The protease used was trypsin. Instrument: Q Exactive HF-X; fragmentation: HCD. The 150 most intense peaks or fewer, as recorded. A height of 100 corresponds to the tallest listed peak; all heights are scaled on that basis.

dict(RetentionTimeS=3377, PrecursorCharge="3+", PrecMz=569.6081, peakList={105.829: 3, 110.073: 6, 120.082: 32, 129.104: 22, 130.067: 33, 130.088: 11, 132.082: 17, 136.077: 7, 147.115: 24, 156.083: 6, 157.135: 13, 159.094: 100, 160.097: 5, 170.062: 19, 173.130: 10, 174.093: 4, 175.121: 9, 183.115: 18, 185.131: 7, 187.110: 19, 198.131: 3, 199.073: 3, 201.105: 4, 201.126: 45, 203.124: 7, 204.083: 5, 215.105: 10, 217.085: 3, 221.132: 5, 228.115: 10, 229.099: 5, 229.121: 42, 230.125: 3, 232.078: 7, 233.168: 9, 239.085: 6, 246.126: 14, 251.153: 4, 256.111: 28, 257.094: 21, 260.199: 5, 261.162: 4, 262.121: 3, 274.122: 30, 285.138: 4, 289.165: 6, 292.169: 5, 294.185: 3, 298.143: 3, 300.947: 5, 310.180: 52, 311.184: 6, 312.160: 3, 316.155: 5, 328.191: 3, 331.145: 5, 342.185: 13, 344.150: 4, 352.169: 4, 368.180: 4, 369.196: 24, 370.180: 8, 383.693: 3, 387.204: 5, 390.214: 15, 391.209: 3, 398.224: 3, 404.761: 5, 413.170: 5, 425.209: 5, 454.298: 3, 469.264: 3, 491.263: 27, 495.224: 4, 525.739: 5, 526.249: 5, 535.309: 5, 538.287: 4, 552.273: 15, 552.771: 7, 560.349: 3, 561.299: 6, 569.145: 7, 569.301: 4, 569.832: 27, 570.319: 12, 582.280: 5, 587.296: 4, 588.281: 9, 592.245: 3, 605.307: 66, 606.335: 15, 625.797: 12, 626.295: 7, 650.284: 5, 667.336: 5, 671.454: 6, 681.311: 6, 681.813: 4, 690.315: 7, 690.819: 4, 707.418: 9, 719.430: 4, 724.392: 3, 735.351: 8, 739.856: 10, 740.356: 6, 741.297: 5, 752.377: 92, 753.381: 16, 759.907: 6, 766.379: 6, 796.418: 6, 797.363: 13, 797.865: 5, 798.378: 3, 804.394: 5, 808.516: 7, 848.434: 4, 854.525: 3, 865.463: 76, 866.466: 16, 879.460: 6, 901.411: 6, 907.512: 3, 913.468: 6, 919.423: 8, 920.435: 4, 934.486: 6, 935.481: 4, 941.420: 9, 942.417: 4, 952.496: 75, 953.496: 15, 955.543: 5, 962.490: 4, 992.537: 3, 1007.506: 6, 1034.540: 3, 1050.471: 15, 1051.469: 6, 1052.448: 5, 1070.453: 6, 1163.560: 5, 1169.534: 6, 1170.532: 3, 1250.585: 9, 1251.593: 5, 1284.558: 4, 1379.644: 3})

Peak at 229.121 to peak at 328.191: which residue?
The match is valine (V): gap 99.070, residue mass 99.068.

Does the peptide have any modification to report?
Yes. Reportable: formylation on S8.

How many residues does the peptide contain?
A total of 14 residues.

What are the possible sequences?
LDVESLMS[Formyl]HELDYK
P(correct): 90%
Other possibilities: none

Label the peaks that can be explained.
110.073 imm(H), 129.104 y1-H2O, 130.088 y1-NH3, 136.077 imm(Y), 147.115 y1, 201.126 a2, 229.121 b2, 230.125 b2 iso1, 292.169 y2-H2O, 298.143 internal VES-H2O, 310.180 y2, 311.184 y2 iso1, 316.155 internal VES, 328.191 b3, 344.150 internal DVE, 425.209 y3, 495.224 internal S[Formyl]HEL, 525.739 y8++, 526.249 b5-H2O, 538.287 y4, 582.280 y9++, 625.797 y10++, 626.295 y10++ iso1, 667.336 y5, 681.311 y11-H2O++, 681.813 y11-H2O++ iso1, 690.315 y11++, 690.819 y11++ iso1, 739.856 y12++, 740.356 y12++ iso1, 797.363 y13++, 797.865 y13++ iso1, 804.394 y6, 901.411 y7-H2O, 919.423 y7, 920.435 y7 iso1, 1050.471 y8, 1051.469 y8 iso1, 1163.560 y9, 1169.534 b10, 1170.532 b10 iso1, 1250.585 y10, 1251.593 y10 iso1, 1379.644 y11

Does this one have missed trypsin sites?
No, none.

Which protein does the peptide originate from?
Zinc-dependent alcohol dehydrogenase family protein (KII88_01880, A0AB35FY11, Leuconostoc gelidum), residues 300 to 313.

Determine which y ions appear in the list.
y1, y2, y3, y4, y5, y6, y7, y8, y9, y10, y11, y12 and y13.